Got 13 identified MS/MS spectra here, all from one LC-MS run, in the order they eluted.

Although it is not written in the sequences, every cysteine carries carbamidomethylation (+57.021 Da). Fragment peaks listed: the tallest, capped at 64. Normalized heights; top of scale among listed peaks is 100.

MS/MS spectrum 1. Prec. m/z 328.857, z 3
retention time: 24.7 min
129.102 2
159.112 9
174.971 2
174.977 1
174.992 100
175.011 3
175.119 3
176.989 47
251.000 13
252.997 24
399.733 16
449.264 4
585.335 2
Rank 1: SVGRPALER, 90%
PTMs: none
Formula: C41H73N15O13
Explained intensity: 15%
Bonds covered: 4 of 8
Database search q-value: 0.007
Explained peaks: 159.112: a2, 175.119: y1, 399.733: y7++, 449.264: y8++, 585.335: y5

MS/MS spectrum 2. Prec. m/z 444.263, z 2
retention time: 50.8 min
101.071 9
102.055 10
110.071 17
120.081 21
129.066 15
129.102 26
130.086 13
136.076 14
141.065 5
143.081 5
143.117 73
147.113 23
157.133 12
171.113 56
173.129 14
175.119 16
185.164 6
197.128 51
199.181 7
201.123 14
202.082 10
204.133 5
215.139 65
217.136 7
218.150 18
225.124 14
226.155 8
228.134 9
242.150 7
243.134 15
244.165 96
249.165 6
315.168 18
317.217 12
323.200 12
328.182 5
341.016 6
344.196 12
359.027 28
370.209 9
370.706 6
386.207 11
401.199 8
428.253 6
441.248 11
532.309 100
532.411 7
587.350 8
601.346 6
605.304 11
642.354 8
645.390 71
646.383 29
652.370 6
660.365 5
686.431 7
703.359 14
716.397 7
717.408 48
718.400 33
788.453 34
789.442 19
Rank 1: VAASEILGK, 99%
PTMs: none
Formula: C39H70N10O13
Explained intensity: 27%
Bonds covered: 6 of 8
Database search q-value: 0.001
Explained peaks: 102.055: imm(E), 129.102: y1-H2O, 130.086: y1-NH3, 143.117: a2, 147.113: y1, 171.113: b2, 204.133: y2, 242.150: b3, 317.217: y3, 646.383: y6, 717.408: y7, 788.453: y8

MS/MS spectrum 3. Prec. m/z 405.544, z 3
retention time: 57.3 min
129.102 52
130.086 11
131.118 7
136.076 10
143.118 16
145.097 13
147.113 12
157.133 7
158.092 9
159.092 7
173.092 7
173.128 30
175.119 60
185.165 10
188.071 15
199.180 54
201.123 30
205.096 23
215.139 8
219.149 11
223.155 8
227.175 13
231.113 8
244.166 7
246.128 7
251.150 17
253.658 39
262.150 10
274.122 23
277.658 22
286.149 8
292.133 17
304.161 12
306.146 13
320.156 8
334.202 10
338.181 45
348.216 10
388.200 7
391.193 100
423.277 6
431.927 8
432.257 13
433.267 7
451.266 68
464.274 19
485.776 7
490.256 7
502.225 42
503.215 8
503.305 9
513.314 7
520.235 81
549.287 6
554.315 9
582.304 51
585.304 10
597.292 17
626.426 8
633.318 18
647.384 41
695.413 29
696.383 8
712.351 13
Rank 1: SLHLMLESER, 99%
PTMs: none
Formula: C51H87N15O17S
Explained intensity: 46%
Bonds covered: 8 of 9
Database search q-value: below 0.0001
Explained peaks: 158.092: y1-NH3, 173.128: a2, 175.119: y1, 201.123: b2, 223.155: internal LH-CO, 251.150: internal LH, 286.149: y2-H2O, 304.161: y2, 338.181: b3, 391.193: y3, 451.266: b4, 502.225: y4-H2O, 520.235: y4, 582.304: b5, 633.318: y5

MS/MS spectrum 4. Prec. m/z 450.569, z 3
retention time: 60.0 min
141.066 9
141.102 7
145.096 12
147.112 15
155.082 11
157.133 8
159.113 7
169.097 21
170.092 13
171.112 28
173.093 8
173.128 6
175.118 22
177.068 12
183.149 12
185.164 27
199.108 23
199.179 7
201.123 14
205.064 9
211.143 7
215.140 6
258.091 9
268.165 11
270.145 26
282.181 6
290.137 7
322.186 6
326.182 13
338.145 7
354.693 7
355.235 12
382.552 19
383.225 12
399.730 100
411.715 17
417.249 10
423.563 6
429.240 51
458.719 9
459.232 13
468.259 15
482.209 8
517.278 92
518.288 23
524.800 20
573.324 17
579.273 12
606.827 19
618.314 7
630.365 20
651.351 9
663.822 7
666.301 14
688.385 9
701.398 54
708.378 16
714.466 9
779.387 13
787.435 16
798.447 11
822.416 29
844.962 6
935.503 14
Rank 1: M(ox)GPLINGPHLER, 99%
PTMs: oxidation on M1
Formula: C58H96N18O17S
Explained intensity: 29%
Bonds covered: 8 of 11
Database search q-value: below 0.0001
Explained peaks: 141.066: b2-CH4SO, 175.118: y1, 177.068: a2, 205.064: b2, 268.165: internal GPL, 326.182: y5++, 354.693: y6++, 382.552: y10+++, 411.715: y7++, 417.249: y3, 429.240: p-CH4SO+++, 458.719: b9-NH3++, 468.259: y8++, 524.800: y9++, 573.324: y10++, 651.351: y5, 708.378: y6, 822.416: y7, 935.503: y8

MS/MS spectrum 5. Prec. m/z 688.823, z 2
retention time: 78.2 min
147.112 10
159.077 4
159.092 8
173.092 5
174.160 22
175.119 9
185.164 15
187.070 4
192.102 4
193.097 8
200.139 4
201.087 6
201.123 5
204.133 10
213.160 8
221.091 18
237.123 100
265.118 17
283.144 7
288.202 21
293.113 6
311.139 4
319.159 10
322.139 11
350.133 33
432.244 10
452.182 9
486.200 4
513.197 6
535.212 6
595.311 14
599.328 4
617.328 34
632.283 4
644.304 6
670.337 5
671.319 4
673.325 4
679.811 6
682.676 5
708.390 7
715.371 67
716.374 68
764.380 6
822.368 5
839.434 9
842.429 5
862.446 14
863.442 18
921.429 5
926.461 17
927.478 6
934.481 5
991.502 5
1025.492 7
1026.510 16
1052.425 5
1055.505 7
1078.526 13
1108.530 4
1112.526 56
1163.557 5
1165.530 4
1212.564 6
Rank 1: TYGESMLYLDGK, 99%
PTMs: none
Formula: C61H93N13O21S
Explained intensity: 39%
Bonds covered: 10 of 11
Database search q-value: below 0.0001
Explained peaks: 147.112: y1, 204.133: y2, 237.123: a2, 265.118: b2, 319.159: y3, 322.139: b3, 350.133: internal YGE, 432.244: y4, 595.311: y5, 679.811: p-H2O++, 708.390: y6, 839.434: y7, 926.461: y8, 1055.505: y9, 1112.526: y10

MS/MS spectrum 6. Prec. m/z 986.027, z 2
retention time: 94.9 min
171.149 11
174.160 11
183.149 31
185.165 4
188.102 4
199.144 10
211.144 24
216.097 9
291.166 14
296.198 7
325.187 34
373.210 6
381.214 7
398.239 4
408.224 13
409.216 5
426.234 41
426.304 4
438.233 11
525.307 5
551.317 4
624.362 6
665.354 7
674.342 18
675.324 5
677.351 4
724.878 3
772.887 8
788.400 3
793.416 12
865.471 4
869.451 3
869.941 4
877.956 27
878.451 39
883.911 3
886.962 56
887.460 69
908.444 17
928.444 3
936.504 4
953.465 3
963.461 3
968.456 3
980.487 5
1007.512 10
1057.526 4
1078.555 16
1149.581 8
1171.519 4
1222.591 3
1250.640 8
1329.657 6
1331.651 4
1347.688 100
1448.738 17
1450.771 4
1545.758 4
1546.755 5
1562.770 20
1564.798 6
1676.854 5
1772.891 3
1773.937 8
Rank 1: VVPINTPTAAVDQNLFSGK, 99%
PTMs: none
Formula: C88H143N23O28
Explained intensity: 83%
Bonds covered: 16 of 18
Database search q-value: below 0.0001
Explained peaks: 171.149: a2, 183.149: internal PI-CO, 188.102: internal NT-CO, 199.144: b2, 211.144: internal PI, 216.097: internal NT, 291.166: y3, 296.198: b3, 325.187: internal PIN, 426.234: internal PINT, 438.233: y4, 551.317: y5, 624.362: b6, 665.354: y6, 674.342: y13++, 724.878: y14++, 772.887: y15-H2O++, 793.416: y7, 877.956: y17-H2O++, 878.451: y17-NH3++, 886.962: y17++, 887.460: y17++ iso1, 908.444: y8, 936.504: y18++, 1007.512: y9, 1078.555: y10, 1149.581: y11, 1250.640: y12, 1329.657: y13-H2O, 1347.688: y13, 1448.738: y14, 1545.758: y15-NH3, 1546.755: y15-NH3 iso1, 1562.770: y15, 1772.891: y17

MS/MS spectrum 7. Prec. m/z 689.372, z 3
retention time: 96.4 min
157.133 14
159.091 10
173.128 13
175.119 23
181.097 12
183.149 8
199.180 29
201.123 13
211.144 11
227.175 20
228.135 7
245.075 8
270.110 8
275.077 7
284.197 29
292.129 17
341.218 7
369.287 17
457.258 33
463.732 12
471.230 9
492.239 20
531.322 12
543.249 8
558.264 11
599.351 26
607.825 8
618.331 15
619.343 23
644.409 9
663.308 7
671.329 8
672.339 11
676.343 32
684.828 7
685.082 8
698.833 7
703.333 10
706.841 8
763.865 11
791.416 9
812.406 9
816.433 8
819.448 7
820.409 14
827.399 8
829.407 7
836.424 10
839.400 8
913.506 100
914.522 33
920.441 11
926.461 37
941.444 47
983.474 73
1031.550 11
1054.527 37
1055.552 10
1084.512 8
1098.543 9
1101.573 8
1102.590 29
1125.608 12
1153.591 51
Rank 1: WRPVASDEIVPGDIVSIGR, 90%
PTMs: none
Formula: C92H148N26O28
Explained intensity: 36%
Bonds covered: 7 of 18
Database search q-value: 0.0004
Explained peaks: 159.091: imm(W), 175.119: y1, 270.110: internal PGD, 457.258: y9++, 471.230: b8++, 531.322: y5, 619.343: y12-NH3++, 644.409: y6, 703.333: b13-NH3++, 812.406: b7, 913.506: y9, 941.444: b8, 1054.527: b9, 1125.608: a10, 1153.591: b10

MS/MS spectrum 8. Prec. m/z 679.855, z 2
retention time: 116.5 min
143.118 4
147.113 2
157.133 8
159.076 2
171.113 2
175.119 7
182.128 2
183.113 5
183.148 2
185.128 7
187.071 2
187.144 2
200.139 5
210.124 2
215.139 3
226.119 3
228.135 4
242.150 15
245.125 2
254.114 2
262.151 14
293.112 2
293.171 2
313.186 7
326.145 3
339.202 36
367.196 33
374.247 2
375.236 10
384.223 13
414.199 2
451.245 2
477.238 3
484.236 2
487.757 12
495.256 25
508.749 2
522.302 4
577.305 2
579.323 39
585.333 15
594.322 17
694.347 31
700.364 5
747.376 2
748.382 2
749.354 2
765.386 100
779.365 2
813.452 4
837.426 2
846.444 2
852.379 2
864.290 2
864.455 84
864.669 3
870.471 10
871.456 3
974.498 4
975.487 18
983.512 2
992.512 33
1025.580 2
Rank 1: (pyro)-QAALQVADGFISR, 99%
PTMs: cyclisation to pyroglutamate on the N-terminus
Formula: C60H95N17O19
Explained intensity: 86%
Bonds covered: 10 of 12
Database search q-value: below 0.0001
Explained peaks: 143.118: internal VA-CO, 157.133: internal AL-CO, 159.076: internal AD-CO, 171.113: internal VA, 175.119: y1, 185.128: internal AL, 187.071: internal AD, 200.139: internal QV-CO, 226.119: a3, 228.135: internal QV, 242.150: internal LQ, 245.125: y2-NH3, 254.114: b3, 262.151: y2, 313.186: internal ALQ, 339.202: a4, 367.196: b4, 375.236: y3, 384.223: internal AALQ, 414.199: internal QVAD, 477.238: b5-H2O, 487.757: y9-H2O++, 495.256: b5, 522.302: y4, 579.323: y5, 594.322: b6, 694.347: y6, 747.376: y7-H2O, 765.386: y7, 846.444: y8-H2O, 864.455: y8, 974.498: y9-H2O, 975.487: y9-NH3, 992.512: y9

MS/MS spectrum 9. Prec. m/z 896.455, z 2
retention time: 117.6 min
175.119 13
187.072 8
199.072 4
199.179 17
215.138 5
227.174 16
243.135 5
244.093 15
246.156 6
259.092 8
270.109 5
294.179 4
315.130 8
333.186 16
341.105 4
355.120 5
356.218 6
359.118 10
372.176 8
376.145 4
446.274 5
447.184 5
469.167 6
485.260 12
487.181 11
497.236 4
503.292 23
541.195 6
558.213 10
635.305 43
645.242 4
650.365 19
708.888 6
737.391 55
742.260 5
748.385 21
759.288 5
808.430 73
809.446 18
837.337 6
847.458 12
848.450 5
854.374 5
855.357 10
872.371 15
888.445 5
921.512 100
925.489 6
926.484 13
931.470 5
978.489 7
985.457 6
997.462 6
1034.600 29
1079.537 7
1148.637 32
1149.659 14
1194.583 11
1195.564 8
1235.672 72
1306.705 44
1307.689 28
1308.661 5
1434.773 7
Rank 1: ILEEIDTMVLPEDFK, 99%
PTMs: none
Formula: C81H130N16O27S
Explained intensity: 16%
Bonds covered: 10 of 14
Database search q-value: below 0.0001
Explained peaks: 199.179: a2, 227.174: b2, 294.179: y2, 356.218: b3, 485.260: b4, 635.305: y5, 748.385: y6, 847.458: y7, 978.489: y8, 1079.537: y9, 1194.583: y10
Likely also present: GDADQASNILASFGLSAR/2 at m/z 896.94, with 175.119: y1, 244.093: b3, 246.156: y2, 333.186: y3, 359.118: b4, 446.274: y4, 487.181: b5, 503.292: y5, 558.213: b6, 645.242: b7, 650.365: y6, 737.391: y7, 759.288: b8, 808.430: y8, 872.371: b9, 921.512: y9, 985.457: b10, 1034.600: y10, 1148.637: y11, 1235.672: y12, 1306.705: y13, 1434.773: y14

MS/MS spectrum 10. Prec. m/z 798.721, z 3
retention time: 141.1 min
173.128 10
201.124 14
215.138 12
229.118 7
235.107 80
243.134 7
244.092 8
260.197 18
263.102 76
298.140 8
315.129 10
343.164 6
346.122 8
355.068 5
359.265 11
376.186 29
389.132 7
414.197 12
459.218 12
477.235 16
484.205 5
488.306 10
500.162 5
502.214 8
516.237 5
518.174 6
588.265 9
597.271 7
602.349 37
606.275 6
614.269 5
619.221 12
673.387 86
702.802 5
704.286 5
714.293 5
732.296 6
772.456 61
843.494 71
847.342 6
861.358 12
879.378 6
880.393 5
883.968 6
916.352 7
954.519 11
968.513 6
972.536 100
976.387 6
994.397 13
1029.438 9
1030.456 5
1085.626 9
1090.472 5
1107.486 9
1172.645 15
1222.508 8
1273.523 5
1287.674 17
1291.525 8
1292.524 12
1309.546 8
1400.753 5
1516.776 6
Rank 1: DFLTEDSADLDSIEAVANEVLK, 99%
PTMs: none
Formula: C103H164N24O41
Explained intensity: 85%
Bonds covered: 17 of 21
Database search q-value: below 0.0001
Explained peaks: 173.128: internal SI-CO, 201.124: internal SI, 215.138: internal LT, 229.118: internal DL, 235.107: a2, 243.134: internal IE, 244.092: internal NE, 260.197: y2, 263.102: b2, 315.129: internal ANE, 346.122: internal TED, 359.265: y3, 376.186: b3, 389.132: internal DSAD, 414.197: internal VANE, 459.218: b4-H2O, 477.235: b4, 488.306: y4, 588.265: b5-H2O, 602.349: y5, 606.275: b5, 673.387: y6, 772.456: y7, 843.494: y8, 861.358: b8-H2O, 879.378: b8, 954.519: y9-H2O, 972.536: y9, 976.387: b9-H2O, 994.397: b9, 1085.626: y10, 1107.486: b10, 1172.645: y11, 1222.508: b11, 1287.674: y12, 1291.525: b12-H2O, 1292.524: b12-H2O iso1, 1309.546: b12, 1400.753: y13

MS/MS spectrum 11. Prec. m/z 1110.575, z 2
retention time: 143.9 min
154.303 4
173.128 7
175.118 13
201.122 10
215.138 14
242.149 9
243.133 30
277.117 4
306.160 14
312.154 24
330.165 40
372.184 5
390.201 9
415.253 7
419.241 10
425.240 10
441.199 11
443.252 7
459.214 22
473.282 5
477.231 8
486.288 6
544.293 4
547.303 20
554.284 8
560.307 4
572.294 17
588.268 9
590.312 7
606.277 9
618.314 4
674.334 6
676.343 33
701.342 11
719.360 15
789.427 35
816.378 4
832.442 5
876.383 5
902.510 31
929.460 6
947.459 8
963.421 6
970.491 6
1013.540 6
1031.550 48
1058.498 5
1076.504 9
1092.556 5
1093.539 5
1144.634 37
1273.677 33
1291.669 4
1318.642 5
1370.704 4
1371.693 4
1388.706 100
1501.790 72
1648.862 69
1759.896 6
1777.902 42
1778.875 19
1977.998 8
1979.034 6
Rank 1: IESLEFLDELELLEQLMR, 99%
PTMs: none
Formula: C99H162N22O33S
Explained intensity: 85%
Bonds covered: 16 of 17
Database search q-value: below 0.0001
Explained peaks: 173.128: internal SL-CO, 175.118: y1, 201.122: internal SL, 215.138: a2, 242.149: internal QL, 243.133: b2, 277.117: internal EF, 306.160: y2, 312.154: b3-H2O, 330.165: b3, 390.201: internal LEF, 415.253: a4, 419.241: y3, 425.240: b4-H2O, 443.252: b4, 477.231: internal SLEF, 544.293: a5, 547.303: y4, 554.284: b5-H2O, 572.294: b5, 676.343: y5, 701.342: b6-H2O, 719.360: b6, 789.427: y6, 832.442: b7, 902.510: y7, 929.460: b8-H2O, 947.459: b8, 1013.540: y8-H2O, 1031.550: y8, 1058.498: b9-H2O, 1076.504: b9, 1144.634: y9, 1273.677: y10, 1318.642: b11, 1370.704: y11-H2O, 1371.693: y11-NH3, 1388.706: y11, 1501.790: y12, 1648.862: y13, 1759.896: y14-H2O, 1777.902: y14, 1977.998: y16

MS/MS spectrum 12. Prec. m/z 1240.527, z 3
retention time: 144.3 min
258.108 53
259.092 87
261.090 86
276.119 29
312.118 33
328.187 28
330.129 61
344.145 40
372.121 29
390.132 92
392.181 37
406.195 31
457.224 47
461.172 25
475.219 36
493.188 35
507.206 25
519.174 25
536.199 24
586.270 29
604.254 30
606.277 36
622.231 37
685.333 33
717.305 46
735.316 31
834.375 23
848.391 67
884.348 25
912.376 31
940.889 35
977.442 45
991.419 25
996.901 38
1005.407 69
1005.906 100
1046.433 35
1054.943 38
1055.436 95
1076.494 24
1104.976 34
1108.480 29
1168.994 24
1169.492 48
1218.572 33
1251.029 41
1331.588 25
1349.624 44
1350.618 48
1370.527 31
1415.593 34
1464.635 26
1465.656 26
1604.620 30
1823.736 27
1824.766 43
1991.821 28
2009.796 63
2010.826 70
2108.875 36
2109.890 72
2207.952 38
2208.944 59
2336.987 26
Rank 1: ELYSFAQEHLMDDDEGEVVEYVDDLLEMEEAG, 90%
PTMs: none
Formula: C160H235N35O63S2
Explained intensity: 56%
Bonds covered: 12 of 31
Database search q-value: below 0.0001
Explained peaks: 258.108: y3-H2O, 276.119: y3, 328.187: internal EVV, 330.129: internal VDD, 344.145: internal DDL, 372.121: internal EME-H2O, 390.132: internal EME, 392.181: internal VEY, 406.195: b3, 461.172: internal MEEA, 475.219: b4-H2O, 507.206: internal EYVD, 519.174: internal EMEE, 536.199: y5, 912.376: b15++, 940.889: b16++, 996.901: b17-NH3++, 1005.407: b17++, 1005.906: b17++ iso1, 1046.433: b18-NH3++, 1054.943: b18++, 1168.994: b20++, 1169.492: b20++ iso1, 1218.572: b10, 1331.588: b11-H2O, 1349.624: b11, 1350.618: b11 iso1, 1464.635: b12, 1823.736: b15, 1991.821: b17-H2O, 2009.796: b17, 2108.875: b18, 2109.890: b18 iso1, 2207.952: b19, 2208.944: b19 iso1, 2336.987: b20

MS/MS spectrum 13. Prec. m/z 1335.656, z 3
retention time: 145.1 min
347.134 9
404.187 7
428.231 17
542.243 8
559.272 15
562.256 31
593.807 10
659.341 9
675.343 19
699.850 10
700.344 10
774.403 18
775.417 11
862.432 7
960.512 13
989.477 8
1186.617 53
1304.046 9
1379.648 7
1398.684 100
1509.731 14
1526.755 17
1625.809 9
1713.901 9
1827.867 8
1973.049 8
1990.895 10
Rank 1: QLWMPFSVLDSLNLEEIYNSVQPDPESVVLGTDGGR, 90%
PTMs: none
Formula: C178H274N44O59S
Explained intensity: 80%
Bonds covered: 12 of 35
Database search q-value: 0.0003
Explained peaks: 404.187: y4, 428.231: b3, 542.243: b4-NH3, 559.272: b4, 562.256: y6, 593.807: y12++, 659.341: internal PFSVLD, 675.343: y7, 699.850: y14++, 774.403: y8, 960.512: y10, 989.477: b8, 1186.617: y12, 1398.684: y14, 1509.731: y15-NH3, 1526.755: y15, 1625.809: y16

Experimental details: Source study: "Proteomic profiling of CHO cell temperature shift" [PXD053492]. Sample from Cricetulus griseus. Digest: trypsin. Fragmentation: HCD; instrument: Orbitrap Eclipse.